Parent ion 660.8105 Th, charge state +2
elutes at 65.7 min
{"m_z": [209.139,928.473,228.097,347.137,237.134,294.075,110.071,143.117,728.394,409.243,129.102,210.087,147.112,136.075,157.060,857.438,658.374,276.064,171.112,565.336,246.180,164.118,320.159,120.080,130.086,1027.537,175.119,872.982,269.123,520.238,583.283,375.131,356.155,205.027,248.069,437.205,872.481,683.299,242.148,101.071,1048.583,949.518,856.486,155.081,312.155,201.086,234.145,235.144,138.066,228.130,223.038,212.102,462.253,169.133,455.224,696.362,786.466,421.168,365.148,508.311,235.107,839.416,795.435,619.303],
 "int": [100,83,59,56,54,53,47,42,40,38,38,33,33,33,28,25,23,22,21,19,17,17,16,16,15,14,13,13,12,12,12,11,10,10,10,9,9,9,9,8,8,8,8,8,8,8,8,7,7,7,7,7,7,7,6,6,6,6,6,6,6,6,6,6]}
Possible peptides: {"SC[+31.9898]AVAEYGVYVK": 0.90}
Theoretical neutral mass: 1319.6068 Da
Precursor error: -0.2 ppm
Explained intensity: 40%
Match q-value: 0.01
Observed mass: 1319.606 Da
Residues the ladder does not order: S1-C2
Labelled peaks: y1-H2O+ = 129.10; y1-NH3+ = 130.09; imm(Y) = 136.08; y1+ = 147.11; b2-H2O+ = 205.03; b2+ = 223.04; int(AVA) = 242.15; y2+ = 246.18; b3-H2O+ = 276.06; b3+ = 294.08; int(YGV) = 320.16; b4-H2O+ = 375.13; y3+ = 409.24; int(AEYG) = 421.17; y4+ = 508.31; y5+ = 565.34; y6+ = 728.39; y7+ = 857.44; y8+ = 928.47; y9+ = 1027.54

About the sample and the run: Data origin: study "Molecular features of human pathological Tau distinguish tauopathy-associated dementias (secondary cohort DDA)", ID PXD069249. Origin (species): Homo sapiens. Experimental condition: material: brain tissue, Brodmann area 39; extract: sarkosyl-insoluble fraction; clinical group: progressive supranuclear palsy. Proteolytic enzyme: trypsin. Acquisition: HCD on Q Exactive HF.